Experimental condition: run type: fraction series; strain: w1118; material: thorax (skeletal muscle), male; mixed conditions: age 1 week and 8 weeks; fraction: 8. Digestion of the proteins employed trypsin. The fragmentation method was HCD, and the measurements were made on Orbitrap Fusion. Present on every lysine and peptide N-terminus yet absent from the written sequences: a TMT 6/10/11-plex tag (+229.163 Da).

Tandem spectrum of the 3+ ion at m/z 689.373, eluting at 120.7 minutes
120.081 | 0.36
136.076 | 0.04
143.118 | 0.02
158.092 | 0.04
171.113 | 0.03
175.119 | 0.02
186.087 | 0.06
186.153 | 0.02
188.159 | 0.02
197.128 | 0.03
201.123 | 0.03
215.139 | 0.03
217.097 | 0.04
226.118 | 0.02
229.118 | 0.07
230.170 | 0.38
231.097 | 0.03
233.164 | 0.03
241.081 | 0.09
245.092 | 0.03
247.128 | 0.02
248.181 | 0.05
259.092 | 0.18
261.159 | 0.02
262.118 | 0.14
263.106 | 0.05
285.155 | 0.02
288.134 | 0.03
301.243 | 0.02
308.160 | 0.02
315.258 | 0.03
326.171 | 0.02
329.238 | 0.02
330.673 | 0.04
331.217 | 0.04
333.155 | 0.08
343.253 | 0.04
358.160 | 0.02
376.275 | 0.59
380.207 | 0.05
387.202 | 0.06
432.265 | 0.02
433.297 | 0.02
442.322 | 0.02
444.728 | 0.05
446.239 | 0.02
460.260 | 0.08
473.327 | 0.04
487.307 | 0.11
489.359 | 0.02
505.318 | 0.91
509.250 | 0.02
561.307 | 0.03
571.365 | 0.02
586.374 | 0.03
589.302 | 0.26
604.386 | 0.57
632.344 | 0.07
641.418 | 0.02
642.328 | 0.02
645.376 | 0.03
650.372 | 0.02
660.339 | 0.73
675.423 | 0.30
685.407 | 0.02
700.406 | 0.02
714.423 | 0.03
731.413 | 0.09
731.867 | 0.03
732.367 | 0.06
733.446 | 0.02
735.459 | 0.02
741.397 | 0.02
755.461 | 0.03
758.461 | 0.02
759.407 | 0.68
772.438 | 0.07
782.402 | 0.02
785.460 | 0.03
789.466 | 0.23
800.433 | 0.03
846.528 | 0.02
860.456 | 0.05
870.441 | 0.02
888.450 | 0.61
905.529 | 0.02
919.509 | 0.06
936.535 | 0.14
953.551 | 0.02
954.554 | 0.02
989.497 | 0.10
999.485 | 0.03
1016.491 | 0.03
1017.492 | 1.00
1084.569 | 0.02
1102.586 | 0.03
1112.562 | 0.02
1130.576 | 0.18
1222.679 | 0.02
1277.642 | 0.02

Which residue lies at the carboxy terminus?
It is lysine (K).

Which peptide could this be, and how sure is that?
1) TEEAVEEIFNAVEK [very strong, 99%]

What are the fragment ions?
120.08 immonium F | 143.12 internal AV-28 | 158.09 internal NA-28 | 171.11 internal AV | 186.09 internal NA | 201.12 internal VE-28 | 229.12 internal VE | 230.17 intact tag | 231.10 internal EE-28 | 233.16 internal IF-28 | 241.08 internal EE-18 | 259.09 internal EE | 261.16 internal IF | 262.12 internal FN | 285.16 internal NAV | 331.22 b1 | 333.16 internal FNA | 358.16 internal VEE | 376.28 y1 | 432.27 a2 | 446.24 internal IFNA | 460.26 b2 | 487.31 y2-18 | 505.32 y2 | 561.31 a3 | 586.37 y3-18 | 589.30 b3 | 604.39 y3 | 632.34 a4 | 642.33 b4-18 | 660.34 b4 | 675.42 y4 | 731.41 a5 | 741.40 b5-18 | 759.41 b5 | 772.44 y5-17 | 789.47 y5 | 860.46 a6 | 870.44 b6-18 | 888.45 b6 | 919.51 y6-17 | 936.54 y6 | 989.50 a7 | 999.49 b7-18 | 1017.49 b7 | 1102.59 a8 | 1112.56 b8-18 | 1130.58 b8 | 1277.64 b9

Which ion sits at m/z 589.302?
mz=589.302; ion=b3; description=the first 3 residues (TEE), charge 1+

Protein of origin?
Fatty acid synthase (FASN3, Q7PLB8), residues 448 to 461.

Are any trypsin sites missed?
It has none.